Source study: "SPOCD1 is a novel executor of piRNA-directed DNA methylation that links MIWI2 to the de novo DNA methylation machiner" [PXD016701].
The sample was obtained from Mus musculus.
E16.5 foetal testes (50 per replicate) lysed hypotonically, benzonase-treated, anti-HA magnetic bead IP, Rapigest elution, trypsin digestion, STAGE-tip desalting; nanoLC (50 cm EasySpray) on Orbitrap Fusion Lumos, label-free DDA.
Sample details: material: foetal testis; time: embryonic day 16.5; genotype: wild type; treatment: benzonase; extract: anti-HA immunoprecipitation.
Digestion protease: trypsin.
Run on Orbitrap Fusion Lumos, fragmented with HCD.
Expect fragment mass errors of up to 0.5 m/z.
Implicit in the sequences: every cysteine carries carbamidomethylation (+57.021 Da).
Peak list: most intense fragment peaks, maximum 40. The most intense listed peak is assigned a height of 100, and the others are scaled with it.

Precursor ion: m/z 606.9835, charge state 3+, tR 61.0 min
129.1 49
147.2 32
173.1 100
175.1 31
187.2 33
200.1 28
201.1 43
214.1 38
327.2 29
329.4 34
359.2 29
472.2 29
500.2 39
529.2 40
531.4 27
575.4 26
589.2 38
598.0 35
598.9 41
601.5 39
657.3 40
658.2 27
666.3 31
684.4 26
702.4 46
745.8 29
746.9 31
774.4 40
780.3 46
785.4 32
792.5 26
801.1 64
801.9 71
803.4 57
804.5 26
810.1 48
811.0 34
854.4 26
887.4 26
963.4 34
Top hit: KAETVQQACTTELALR
Conf.: confident, 99%
Close rivals: nothing close
Modified residues: only the fixed ones | Chemical formula: C75H131N23O27S | Theoretical neutral mass: 1817.9305 Da | Error: -1.0 ppm | Intensity explained: 32% | Backbone bonds with an ion: 11 of 15 | Protein: DNA fragmentation factor subunit alpha (Dffa, O54786) | Location: 281-296
Identified fragments:
- 803.4: y7
- 702.4: y6
- 529.2: b5
- 657.3: b6
- 329.4: b6++
- 963.4: y8
- 785.4: b7
- 175.1: y1
- 472.2: y4
- 359.2: y3
- 745.8: y13++
- 200.1: b2
- 684.4: y6-H2O
- 804.5: y7 isotope